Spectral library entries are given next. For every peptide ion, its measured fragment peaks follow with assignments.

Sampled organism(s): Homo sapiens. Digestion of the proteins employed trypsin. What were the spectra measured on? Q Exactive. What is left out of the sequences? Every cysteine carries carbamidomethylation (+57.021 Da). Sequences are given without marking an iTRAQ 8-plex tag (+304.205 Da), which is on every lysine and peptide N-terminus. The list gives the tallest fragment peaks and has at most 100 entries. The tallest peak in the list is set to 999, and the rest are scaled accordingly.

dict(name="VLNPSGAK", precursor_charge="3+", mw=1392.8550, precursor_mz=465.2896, peaks=[(101.0713, 102), (102.0551, 23), (110.0715, 24), (129.1024, 37), (130.0862, 26), (136.0756, 40), (139.0865, 102), (141.0930, 155), (141.1024, 122), (143.1001, 195), (145.1001, 146), (145.1096, 115), (147.1091, 171), (149.1164, 61), (153.1082, 156), (157.0970, 120), (158.0916, 35), (159.1037, 58), (160.0877, 56), (161.1104, 59), (162.0945, 64), (163.1109, 82), (167.0815, 47), (169.0971, 73), (175.1189, 159), (183.1131, 39), (183.1492, 113), (185.0924, 46), (186.1237, 33), (188.1104, 31), (195.0762, 29), (201.1830, 385), (203.1835, 184), (205.1901, 91), (211.1437, 41), (212.1028, 23), (215.1208, 37), (217.1373, 41), (219.1931, 257), (221.1941, 125), (223.2010, 55), (224.1028, 41, "internal-PSG-H2O"), (228.1341, 41), (230.1136, 29), (233.1316, 34), (242.1132, 25, "internal-PSG"), (265.0817, 20), (265.6637, 27), (297.1576, 55), (304.1737, 25), (304.2263, 68), (305.2087, 290, "cleaved tag"), (322.2367, 28), (339.2021, 51), (345.7063, 41), (355.7111, 20), (356.7122, 85), (376.2830, 134, "a1"), (382.2350, 39, "y5++"), (384.1878, 46), (399.2349, 75), (401.2141, 39), (403.2772, 55), (404.2775, 999, "b1"), (416.2598, 23), (418.2935, 100), (432.2699, 29), (433.2675, 518), (450.3145, 26), (451.3145, 428, "y1"), (489.3687, 65, "a2"), (497.8071, 22), (513.3130, 26), (514.2980, 28), (516.3618, 26), (517.3622, 446, "b2"), (522.3524, 158, "y2"), (531.3765, 35), (533.3193, 25), (562.3447, 35, "y3-NH3"), (579.3731, 187, "y3"), (580.3627, 79), (586.3835, 42), (603.4092, 26, "a3"), (621.4207, 40), (626.3979, 127), (627.3868, 105), (631.4043, 326, "b3"), (643.4067, 43), (666.4045, 121, "y4"), (676.3898, 44), (685.4570, 22), (691.3909, 38), (708.4146, 22), (732.4571, 24), (763.4575, 41, "y5"), (771.4652, 38), (779.4516, 23), (785.4799, 33), (788.5062, 21)])
Match confidence: secure, 99%

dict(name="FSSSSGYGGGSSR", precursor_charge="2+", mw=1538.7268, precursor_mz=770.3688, peaks=[(101.0878, 36), (103.0882, 37), (112.0870, 102, "imm R-NH3"), (130.0603, 38), (130.4670, 24), (136.0755, 128, "imm Y"), (139.0864, 134), (141.0931, 251), (141.1024, 82), (143.1003, 358), (143.1092, 32), (145.0998, 259), (145.1104, 265), (146.1118, 23), (147.1093, 247), (149.1160, 108), (154.0477, 22), (157.0605, 23), (157.0970, 81), (158.0808, 84), (158.0922, 137, "y1-NH3"), (159.1035, 111), (160.0878, 416), (161.1103, 146), (162.0946, 524), (163.1109, 154), (165.1182, 23), (166.1015, 22), (171.0761, 30), (173.0736, 74), (175.1188, 380, "y1"), (188.1106, 29), (201.1834, 999), (203.1838, 377), (205.1368, 93), (205.1906, 168), (219.1933, 344), (221.1945, 148), (223.2006, 47), (233.0949, 172), (245.1243, 92, "y2-NH3"), (262.1491, 32, "y2"), (285.1628, 141), (304.1327, 183), (304.2235, 106), (305.2085, 229), (329.1899, 27), (333.1634, 29), (338.0917, 24), (361.1540, 181), (362.2268, 25), (376.2450, 93), (404.2803, 198), (406.2038, 27, "y4"), (424.2848, 192, "a1"), (433.2654, 28), (434.2557, 35), (451.3151, 93), (452.2788, 438, "b1"), (463.2258, 39, "y5"), (503.2210, 85, "y6-NH3"), (508.3411, 34), (520.2458, 130, "y6"), (521.3015, 40, "b2-H2O"), (532.3437, 38), (539.3107, 34, "b2"), (548.3671, 42), (560.8350, 103), (595.8433, 47), (603.3716, 82), (608.3340, 44, "b3-H2O"), (683.3115, 80, "y7"), (695.3684, 34, "b4-H2O"), (702.4513, 24), (723.3033, 41, "y8-NH3"), (723.4269, 23), (740.3335, 178, "y8"), (761.3724, 34, "prec-H2O++"), (816.4543, 25), (827.3669, 90, "y9"), (857.4243, 43, "b6"), (914.3962, 103, "y10"), (915.3865, 24), (971.4386, 27), (1001.4277, 167, "y11"), (1002.4496, 30), (1012.8623, 27), (1020.4937, 23, "b7"), (1063.5796, 111), (1070.4507, 41, "y12-H2O"), (1088.4618, 480, "y12"), (1120.6505, 115), (1217.5173, 107), (1233.6488, 34), (1235.5256, 934), (1319.5214, 28), (1321.5314, 117), (1393.6088, 43), (1394.6128, 47), (1395.6288, 105)])
Match confidence: secure, 99%

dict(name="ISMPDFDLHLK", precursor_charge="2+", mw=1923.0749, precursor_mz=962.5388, peaks=[(101.0712, 47), (101.0881, 40), (110.0716, 878, "imm H"), (124.0870, 22), (126.0552, 22), (129.1024, 39), (136.0757, 108), (138.0549, 88), (139.0868, 195), (141.0931, 291), (141.1026, 143), (143.0998, 318), (143.1093, 108), (145.1003, 448), (145.1097, 199), (147.1088, 388), (149.1163, 168), (155.0818, 42), (156.0770, 80), (157.0971, 60), (159.0915, 60), (159.1040, 131), (160.0880, 150), (161.1105, 131), (162.0949, 123), (163.0978, 252), (163.1111, 175), (165.1179, 74), (169.1339, 23), (175.1193, 116), (183.1490, 42), (185.0920, 21), (188.1506, 44), (201.1833, 999), (203.1838, 342), (205.1903, 242), (211.1443, 45), (213.0873, 90), (215.1200, 38), (219.1933, 464), (221.1942, 175), (223.1553, 53), (223.2005, 101), (227.1026, 51), (235.1199, 82), (251.1505, 153), (253.1293, 51), (255.0864, 43), (259.0917, 29), (304.2265, 163), (305.2091, 424, "cleaved tag"), (323.2188, 72), (346.2170, 39), (362.2296, 44), (364.2351, 24, "internal-LHL"), (374.2352, 22), (376.2457, 22), (390.2987, 218, "a1"), (404.2783, 50), (417.2920, 77), (418.2943, 920, "b1"), (420.2390, 50), (434.2508, 53), (450.3148, 38), (451.3152, 581, "y1"), (461.3008, 22), (475.1824, 198, "internal-PDFD"), (475.3169, 59), (477.3311, 65, "a2"), (483.2764, 42), (487.3153, 401, "b2-H2O"), (504.3291, 23), (505.3260, 448, "b2"), (564.3992, 307, "y2"), (588.2652, 51, "internal-PDFDL"), (590.3602, 64), (596.3596, 64), (608.3777, 98, "a3"), (618.3574, 233, "b3-H2O"), (636.3677, 241, "b3"), (697.3292, 48), (701.4589, 257, "y3"), (725.3239, 92, "internal-PDFDLH"), (814.5439, 208, "y4"), (838.4058, 63), (848.4451, 108, "b5"), (929.5755, 36, "y5"), (984.5172, 48), (1056.4814, 60), (1070.5372, 76), (1076.6295, 61, "y6"), (1092.5284, 23, "b7-H2O"), (1110.5399, 169, "b7"), (1202.5815, 41), (1223.6315, 106, "b8"), (1288.7252, 159, "y8"), (1360.6777, 62, "b9"), (1506.7889, 104, "y10"), (1507.7667, 59), (1619.8748, 117)])
Match confidence: secure, 99%

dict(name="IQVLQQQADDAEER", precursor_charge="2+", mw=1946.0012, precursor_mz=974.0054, peaks=[(101.0713, 79, "imm Q"), (110.0716, 73), (112.0872, 64, "imm R-NH3"), (136.0761, 61), (139.0867, 152), (141.0931, 278), (141.1026, 94), (143.1002, 339), (145.1002, 357), (145.1097, 165), (147.1090, 290), (149.1169, 93), (155.0817, 54), (157.0971, 51), (158.0925, 109, "y1-NH3"), (159.1045, 108), (160.0879, 123), (161.1103, 95), (162.0949, 116), (163.0977, 156), (163.1110, 145), (165.1173, 38), (175.1191, 615, "y1"), (201.0872, 34, "internal-AE"), (201.1830, 532), (203.1837, 248), (205.1902, 171), (219.1931, 238), (221.1941, 112), (223.2003, 67), (226.1182, 36), (240.0980, 59), (242.1500, 81, "internal-LQ"), (253.0788, 59), (255.0857, 73), (257.1244, 39, "internal-QQ"), (259.0930, 97, "internal-EE"), (268.1657, 37), (269.1239, 69), (287.1349, 76, "y2-NH3"), (304.1620, 434, "y2"), (304.2261, 165), (305.2089, 379), (326.1637, 36), (328.1689, 91), (341.2177, 43, "internal-QVL"), (362.2300, 74), (368.1564, 35), (376.2458, 40), (388.2451, 124), (390.2986, 248, "a1"), (404.2804, 57), (406.2570, 86), (417.2936, 72), (418.2934, 999, "b1"), (427.2386, 37), (433.2025, 39, "y3"), (434.2529, 39), (435.3223, 55), (451.3172, 96), (487.3130, 48), (504.2417, 649, "y4"), (505.3243, 76), (518.3574, 107, "a2"), (545.3519, 44), (546.3527, 727, "b2"), (548.3699, 131), (617.4308, 110, "a3"), (618.4146, 49), (619.2684, 447, "y5"), (628.3362, 56), (645.4221, 383, "b3"), (732.4518, 81), (734.2941, 68, "y6"), (758.5074, 146, "b4"), (775.5266, 34), (805.3364, 97, "y7"), (886.5665, 95, "b5"), (915.3809, 36, "y8-H2O"), (916.3685, 48, "y8-NH3"), (933.3737, 77), (965.4894, 63, "prec-NH3++"), (1014.6199, 48, "b6"), (1043.4397, 36, "y9-H2O"), (1044.4296, 71, "y9-NH3"), (1061.4438, 70, "y9"), (1172.4884, 85, "y10-NH3"), (1189.5027, 109, "y10"), (1302.5923, 204, "y11"), (1327.6168, 42), (1401.6648, 127, "y12"), (1511.6829, 50), (1512.6951, 110, "y13-NH3"), (1529.7152, 157, "y13"), (1539.7300, 50), (1625.7542, 40), (1640.7941, 51), (1642.8108, 236), (1644.8265, 74), (1728.7764, 36)])
Match confidence: secure, 99%